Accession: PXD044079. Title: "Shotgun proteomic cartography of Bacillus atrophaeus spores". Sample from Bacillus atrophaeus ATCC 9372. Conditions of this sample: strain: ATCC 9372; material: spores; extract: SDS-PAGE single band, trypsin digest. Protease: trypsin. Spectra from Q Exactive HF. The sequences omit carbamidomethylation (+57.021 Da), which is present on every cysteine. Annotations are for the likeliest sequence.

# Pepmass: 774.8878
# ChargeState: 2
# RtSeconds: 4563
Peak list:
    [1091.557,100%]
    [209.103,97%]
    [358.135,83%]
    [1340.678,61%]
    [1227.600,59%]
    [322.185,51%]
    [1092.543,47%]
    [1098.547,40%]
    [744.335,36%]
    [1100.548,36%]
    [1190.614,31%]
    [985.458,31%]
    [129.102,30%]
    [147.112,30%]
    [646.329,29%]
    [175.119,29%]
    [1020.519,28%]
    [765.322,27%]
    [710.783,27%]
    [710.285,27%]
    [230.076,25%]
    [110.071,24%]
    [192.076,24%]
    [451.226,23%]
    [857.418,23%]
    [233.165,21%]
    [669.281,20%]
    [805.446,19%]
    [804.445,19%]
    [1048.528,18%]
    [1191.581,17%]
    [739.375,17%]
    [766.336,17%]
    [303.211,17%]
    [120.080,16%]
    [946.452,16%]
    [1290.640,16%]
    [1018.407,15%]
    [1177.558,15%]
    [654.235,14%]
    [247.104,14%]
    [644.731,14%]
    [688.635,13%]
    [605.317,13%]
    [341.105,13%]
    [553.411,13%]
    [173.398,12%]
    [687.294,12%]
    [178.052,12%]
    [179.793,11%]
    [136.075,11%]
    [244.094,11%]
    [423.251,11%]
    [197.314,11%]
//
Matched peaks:
  209.103 b2
  1340.678 y10
  1227.600 y9
  322.185 b3
  1098.547 y8
  744.335 y5
  985.458 y7
  175.119 y1
  110.071 immonium H
  451.226 b4
  857.418 y6
  805.446 b7
  739.375 y11^2
  136.075 immonium Y
Peptide: AHLELQLYEYNR, 0.90
Mass error: -7.9 ppm
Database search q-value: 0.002
Protein match: Nuclease inhibitor (BATR1942_08145, A0ABM5LXC5)
Location: 2-13
Precursor neutral mass: 1547.761 Da
Residues the ladder does not order: Y8-N11